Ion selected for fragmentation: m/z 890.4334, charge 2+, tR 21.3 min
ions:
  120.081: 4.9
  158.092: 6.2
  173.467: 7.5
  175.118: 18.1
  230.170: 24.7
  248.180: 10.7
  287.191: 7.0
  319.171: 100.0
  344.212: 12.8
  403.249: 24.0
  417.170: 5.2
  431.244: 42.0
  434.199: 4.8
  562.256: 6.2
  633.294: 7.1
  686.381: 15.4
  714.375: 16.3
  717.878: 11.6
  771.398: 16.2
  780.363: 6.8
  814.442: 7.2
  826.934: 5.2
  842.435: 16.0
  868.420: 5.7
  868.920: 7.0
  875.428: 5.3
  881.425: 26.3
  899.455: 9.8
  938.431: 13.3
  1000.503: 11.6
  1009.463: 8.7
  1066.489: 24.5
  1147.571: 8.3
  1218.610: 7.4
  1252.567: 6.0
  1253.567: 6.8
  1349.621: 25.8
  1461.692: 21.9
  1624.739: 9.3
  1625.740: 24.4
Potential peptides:
#1 [+229.1629]-GGSPWGAGTFAGADGSR, 99%
PTMs: a TMT 6/10/11-plex tag on the N-terminus | Theoretical neutral mass: 1778.8539 Da | Share of listed intensity explained: 81% | Bonds covered: 14 of 16 | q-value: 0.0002 | Protein match: Putative cytoplasm protein (CTHT_0055190, G0SBY0) | Protein positions: 162-178 | Organism: Chaetomium thermophilum | Precursor neutral mass: 1778.852 Da | Order not shown by the fragments: G12-A13, G15-S16
Ions assigned:
ion	m/z
immonium F	120.081
y1-NH3	158.092
y1	175.118
whole tag	230.170
b1	287.191
y3	319.171
b2	344.212
a3	403.249
y4-NH3	417.170
b3	431.244
y4	434.199
y6	562.256
y7	633.294
a5	686.381
b5	714.375
b6	771.398
y8	780.363
a7	814.442
b7	842.435
b8	899.455
y10	938.431
b9	1000.503
y11	1009.463
y12	1066.489
b10	1147.571
b11	1218.610
y13	1252.567
y13 isotope	1253.567
y14	1349.621
b14	1461.692

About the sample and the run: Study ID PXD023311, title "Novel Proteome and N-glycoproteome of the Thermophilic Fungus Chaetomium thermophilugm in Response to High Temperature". Source organism: Thermochaetoides thermophila. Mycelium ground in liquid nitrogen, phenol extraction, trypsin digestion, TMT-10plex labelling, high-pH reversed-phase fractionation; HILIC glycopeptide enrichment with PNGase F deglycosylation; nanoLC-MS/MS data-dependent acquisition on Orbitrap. Digestion enzyme: trypsin. MS2 spectra: HCD, acquired on Q Exactive Plus.